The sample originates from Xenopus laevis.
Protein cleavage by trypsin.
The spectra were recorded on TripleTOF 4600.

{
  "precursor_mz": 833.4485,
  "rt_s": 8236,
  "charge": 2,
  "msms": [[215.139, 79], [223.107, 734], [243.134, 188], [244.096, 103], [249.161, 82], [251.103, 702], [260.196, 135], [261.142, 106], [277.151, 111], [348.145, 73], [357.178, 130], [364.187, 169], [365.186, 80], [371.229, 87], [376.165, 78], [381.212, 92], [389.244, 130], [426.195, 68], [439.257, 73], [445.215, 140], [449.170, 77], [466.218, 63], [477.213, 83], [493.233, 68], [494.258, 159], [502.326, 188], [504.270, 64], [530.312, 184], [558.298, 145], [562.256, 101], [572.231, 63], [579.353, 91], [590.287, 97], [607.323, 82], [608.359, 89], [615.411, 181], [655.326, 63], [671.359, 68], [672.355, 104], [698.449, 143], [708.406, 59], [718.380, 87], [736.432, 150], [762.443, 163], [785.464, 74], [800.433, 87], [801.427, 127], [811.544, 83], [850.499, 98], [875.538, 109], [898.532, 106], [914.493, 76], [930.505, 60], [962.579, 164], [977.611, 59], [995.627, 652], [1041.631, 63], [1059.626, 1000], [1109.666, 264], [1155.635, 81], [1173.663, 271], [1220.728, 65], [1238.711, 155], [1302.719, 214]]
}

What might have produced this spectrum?
1. SYLENPSLM[Oxidation]LLELK, firm

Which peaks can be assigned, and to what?
y(2)	260.196
y(3)	389.244
y(4)	502.326
y(5)	615.411
y(6)	762.443
y(7)	875.538
y(8)	962.579
y(9)	1059.626
y(9)++	530.312
y(10)	1173.663
y(11)	1302.719
y(12)++	708.406
b(2)	251.103
b(3)	364.187
b(4)	493.233
y(3)-H2O	371.229
y(6)-CH4SO	698.449
y(10)-CH4SO	1109.666
y(10)-H2O	1155.635
y(11)-CH4SO	1238.711
a(2)	223.107
int(LE-CO)	215.139
int(LE)	243.134
int(EN)	244.096
int(LEN)	357.178
int(PSLM[Oxidation])	445.215
int(PSLM[Oxidation]L)	558.298